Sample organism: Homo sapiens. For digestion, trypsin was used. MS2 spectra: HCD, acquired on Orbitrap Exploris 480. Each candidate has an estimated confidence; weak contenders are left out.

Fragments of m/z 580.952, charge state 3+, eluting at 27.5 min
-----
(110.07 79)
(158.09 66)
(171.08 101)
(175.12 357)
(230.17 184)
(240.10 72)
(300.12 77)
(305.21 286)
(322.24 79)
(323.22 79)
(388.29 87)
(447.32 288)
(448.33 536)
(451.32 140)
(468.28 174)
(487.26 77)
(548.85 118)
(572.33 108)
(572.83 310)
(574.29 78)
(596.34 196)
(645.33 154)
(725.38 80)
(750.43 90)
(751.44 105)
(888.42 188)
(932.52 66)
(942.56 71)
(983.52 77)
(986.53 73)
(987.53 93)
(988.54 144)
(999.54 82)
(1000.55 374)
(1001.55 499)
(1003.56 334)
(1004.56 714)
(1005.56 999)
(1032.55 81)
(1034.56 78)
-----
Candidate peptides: {"[TMTpro]-YQEQGGEASPQSR": "99%"}
Mods: a TMTpro tag on the N-terminus; Elemental formula: C66[13C]7H114N20[15N]2O27; Matched intensity: 21%; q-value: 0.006; Neutral mass: 1739.834 Da
Fragment annotation: y1 (175.12) | y4 (487.26) | y5 (574.29) | y6 (645.33) | y9 (888.42) | b1 (468.28) | b2 (596.34) | b3 (725.38) | y1-NH3 (158.09) | tag ion (305.21)